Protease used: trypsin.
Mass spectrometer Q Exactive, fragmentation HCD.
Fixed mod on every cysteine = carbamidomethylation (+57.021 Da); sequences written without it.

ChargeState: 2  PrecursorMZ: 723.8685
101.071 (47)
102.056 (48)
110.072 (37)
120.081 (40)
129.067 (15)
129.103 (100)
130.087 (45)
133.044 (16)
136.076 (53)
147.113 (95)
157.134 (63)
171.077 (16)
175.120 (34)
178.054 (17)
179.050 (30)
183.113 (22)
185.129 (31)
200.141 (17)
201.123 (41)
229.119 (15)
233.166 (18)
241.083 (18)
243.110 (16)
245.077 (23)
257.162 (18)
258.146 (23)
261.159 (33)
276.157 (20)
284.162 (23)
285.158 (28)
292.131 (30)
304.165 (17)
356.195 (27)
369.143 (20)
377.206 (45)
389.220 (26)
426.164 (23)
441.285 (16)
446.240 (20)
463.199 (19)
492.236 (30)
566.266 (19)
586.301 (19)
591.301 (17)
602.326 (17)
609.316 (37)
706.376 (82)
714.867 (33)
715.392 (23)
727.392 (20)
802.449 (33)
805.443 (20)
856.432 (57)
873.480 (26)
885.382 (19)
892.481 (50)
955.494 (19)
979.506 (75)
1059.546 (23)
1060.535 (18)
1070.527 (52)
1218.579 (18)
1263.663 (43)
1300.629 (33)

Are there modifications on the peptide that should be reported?
Nope.

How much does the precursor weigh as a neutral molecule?
By the relation M = (m/z − 1.00728) × 2, M is 1445.722 Da.

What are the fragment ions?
[(147.113, "y1"), (276.157, "y2"), (377.206, "y3"), (492.236, "y4"), (591.301, "y5"), (727.392, "b6"), (856.432, "b7"), (955.494, "b8"), (1070.527, "b9"), (586.301, "b10^2"), (1300.629, "b11"), (129.103, "y1-H2O"), (130.087, "y1-NH3"), (258.146, "y2-H2O"), (714.867, "precursor-H2O^2"), (102.056, "imm E")]

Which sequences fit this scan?
  GRVEWVEVDTEK, 0.98
Likely also present: AIGGGLSSVGGGSSTIK/2 at m/z 724.40, with b2 185.129, b5 356.195, y8 706.376, y9 805.443, y10 892.481, y11 979.506, y15 1263.663